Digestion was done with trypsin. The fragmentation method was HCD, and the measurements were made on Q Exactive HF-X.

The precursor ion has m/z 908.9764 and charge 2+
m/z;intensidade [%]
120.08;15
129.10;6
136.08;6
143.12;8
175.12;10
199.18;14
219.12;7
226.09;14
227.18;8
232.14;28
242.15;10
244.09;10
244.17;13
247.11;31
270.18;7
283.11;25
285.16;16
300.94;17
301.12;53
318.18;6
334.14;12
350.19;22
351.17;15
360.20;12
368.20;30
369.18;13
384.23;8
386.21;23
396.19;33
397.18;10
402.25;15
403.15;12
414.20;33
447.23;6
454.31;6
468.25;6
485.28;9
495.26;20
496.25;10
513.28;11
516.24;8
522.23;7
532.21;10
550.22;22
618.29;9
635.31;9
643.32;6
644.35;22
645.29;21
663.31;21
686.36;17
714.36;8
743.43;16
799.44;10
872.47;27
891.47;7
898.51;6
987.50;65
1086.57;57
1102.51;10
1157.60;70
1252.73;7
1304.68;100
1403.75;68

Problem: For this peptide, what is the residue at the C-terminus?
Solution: The residue is arginine (R).

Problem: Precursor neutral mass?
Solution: It is 1815.938 Da, since (m/z − 1.00728) × 2 gives that value.

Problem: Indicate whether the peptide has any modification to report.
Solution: No modification to report.

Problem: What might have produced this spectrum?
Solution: ENGIVFAVDEVNQGLGR
Confidence in the match: 99%
Lower-ranked matches: none

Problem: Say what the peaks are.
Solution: y1 = 175.12, y2 = 232.14, y4 = 402.25, y6 = 644.35, y7 = 743.43, y8 = 872.47, y9 = 987.50, y10 = 1086.57, y11 = 1157.60, y12 = 1304.68, y13 = 1403.75, b2 = 244.09, b3 = 301.12, b4 = 414.20, b5 = 513.28, b2-H2O = 226.09, b3-H2O = 283.11, b4-H2O = 396.19, b4-NH3 = 397.18, b5-H2O = 495.26, b5-NH3 = 496.25, b6-NH3 = 643.32, b7-NH3 = 714.36, a4 = 386.21, a5 = 485.28, FA internal = 219.12, GIV internal = 270.18, NGI internal = 285.16, VFA internal = 318.18, NGIV internal = 384.23, F immonium = 120.08

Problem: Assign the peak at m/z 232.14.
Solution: That peak, m/z 232.14, is y2: the last 2 residues (GR), charge 1+.

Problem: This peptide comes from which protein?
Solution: Aspartate aminotransferase family protein (KII88_07010, A0AB35G0A8, Leuconostoc gelidum), residues 239 to 255 (shared; other genes: 1).

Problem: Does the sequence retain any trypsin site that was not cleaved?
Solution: There are none.